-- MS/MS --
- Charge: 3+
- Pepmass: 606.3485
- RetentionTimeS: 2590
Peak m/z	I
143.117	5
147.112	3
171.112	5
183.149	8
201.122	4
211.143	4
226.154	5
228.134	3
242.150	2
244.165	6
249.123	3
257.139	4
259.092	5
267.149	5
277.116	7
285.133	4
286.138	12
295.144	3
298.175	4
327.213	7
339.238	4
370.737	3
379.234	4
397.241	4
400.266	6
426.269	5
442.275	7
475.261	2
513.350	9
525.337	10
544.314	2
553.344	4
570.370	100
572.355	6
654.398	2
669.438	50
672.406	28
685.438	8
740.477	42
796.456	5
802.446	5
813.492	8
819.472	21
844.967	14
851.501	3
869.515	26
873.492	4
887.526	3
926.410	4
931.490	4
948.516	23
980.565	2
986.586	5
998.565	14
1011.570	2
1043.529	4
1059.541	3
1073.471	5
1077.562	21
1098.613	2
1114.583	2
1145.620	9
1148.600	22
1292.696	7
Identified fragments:
570.370: y5
669.438: y6
740.477: y7
672.406: b6
869.515: y8
948.516: b8
1148.600: b10
1077.562: b9
819.472: b7
844.967: y15++
998.565: y9
525.337: b5
513.350: y4
1145.620: y10
183.149: int PL-CO
327.213: int GLR
1292.696: y11
277.116: int FE
400.266: y3
244.165: y2
171.112: int AV
226.154: b2
802.446: b7-NH3
426.269: b4
267.149: int FF-CO
259.092: int EE
143.117: int AV-CO
397.241: int PLSV
298.175: int PLS
931.490: b8-NH3
201.122: int LS
339.238: b3
553.344: y5-NH3
211.143: int PL
228.134: int AVG
147.112: y1
249.123: int FE-CO
295.144: int FF
370.737: y7++
851.501: y8-H2O
1059.541: b9-H2O
544.314: int PLSVF
654.398: b6-H2O
Hits:
1) KPLSVFFEEAVGLRPK (prob. 0.99)
PTMs: none
Formula: C86H137N21O22
Calculated mass: 1816.0247 Da
Precursor mass error: -0.6 ppm
Bonds covered: 15 of 15
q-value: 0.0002
Stretches of unproven order: none

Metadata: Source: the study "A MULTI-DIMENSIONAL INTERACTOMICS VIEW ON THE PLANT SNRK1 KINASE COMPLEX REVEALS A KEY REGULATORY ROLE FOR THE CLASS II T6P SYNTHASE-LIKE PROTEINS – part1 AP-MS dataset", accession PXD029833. Derived from Arabidopsis thaliana. The protease here was trypsin.